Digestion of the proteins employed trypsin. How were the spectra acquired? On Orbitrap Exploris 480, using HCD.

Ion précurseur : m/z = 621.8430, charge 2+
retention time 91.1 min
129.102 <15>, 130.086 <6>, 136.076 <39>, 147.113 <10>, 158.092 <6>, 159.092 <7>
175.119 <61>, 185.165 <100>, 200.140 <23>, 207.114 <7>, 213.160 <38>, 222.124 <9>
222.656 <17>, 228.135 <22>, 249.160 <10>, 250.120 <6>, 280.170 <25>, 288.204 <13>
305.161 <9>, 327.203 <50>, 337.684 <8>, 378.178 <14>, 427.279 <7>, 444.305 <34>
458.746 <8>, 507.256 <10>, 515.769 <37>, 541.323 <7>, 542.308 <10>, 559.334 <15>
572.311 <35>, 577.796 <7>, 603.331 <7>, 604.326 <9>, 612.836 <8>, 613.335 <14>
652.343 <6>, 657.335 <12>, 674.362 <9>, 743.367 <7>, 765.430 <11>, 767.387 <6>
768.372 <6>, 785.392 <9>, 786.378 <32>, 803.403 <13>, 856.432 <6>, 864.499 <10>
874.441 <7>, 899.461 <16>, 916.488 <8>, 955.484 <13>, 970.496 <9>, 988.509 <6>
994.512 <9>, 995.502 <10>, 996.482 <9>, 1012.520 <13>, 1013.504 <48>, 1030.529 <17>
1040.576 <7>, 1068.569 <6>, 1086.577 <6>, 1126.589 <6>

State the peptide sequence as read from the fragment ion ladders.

Charge 2+ and m/z 621.8430 put the neutral mass of the precursor at 1241.671 Da.

y ions, from the C-terminus, starting at water plus a proton (19.018):
y1 175.119: +156.101 = R
y2 288.204: +113.085 = L/I
y3 444.305: +156.101 = R
y4 559.334: +115.029 = D
y5 674.362: +115.028 = D
y6 803.403: +129.041 = E
y7 916.488: +113.085 = L/I
y8 1030.529: +114.041 = N
Last y -> MH+ (whole peptide): 212.15 = a gap, perhaps L/I + V

Reading the b ions from the N-terminus, with a proton (1.007) as the start:
b2 213.160: +212.153 = a gap, perhaps L/I + V
b3 327.203: +114.043 = N
b(n) 955.484: +628.281 = a gap of unknown composition
b(n) 1068.569: +113.085 = L/I
Final b -> MH+ less water: 156.10 = R

Reading, N- to C-terminus: <gap 212.153>NLEDDRLR (unresolved stretches are given as masses). Read L as L or I.

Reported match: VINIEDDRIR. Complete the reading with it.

Gap 212.153 -> VI (212.152)
Whole peptide: calculated 1241.673 Da, measured 1241.671.

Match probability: 0.99
Annotation:
mz,ion
158.092,y1-NH3
175.119,y1
185.165,a2
200.140,internal IN-CO
213.160,b2
228.135,internal IN
288.204,y2
327.203,b3
337.684,y5++
427.279,y3-NH3
444.305,y3
458.746,y7++
507.256,y8-NH3++
515.769,y8++
541.323,y4-H2O
542.308,y4-NH3
559.334,y4
572.311,y9++
612.836,precursor-H2O++
613.335,precursor-NH3++
657.335,y5-NH3
674.362,y5
785.392,y6-H2O
786.378,y6-NH3
803.403,y6
899.461,y7-NH3
916.488,y7
955.484,b8
1012.520,y8-H2O
1013.504,y8-NH3
1030.529,y8
1040.576,a9
1068.569,b9
1126.589,y9-NH3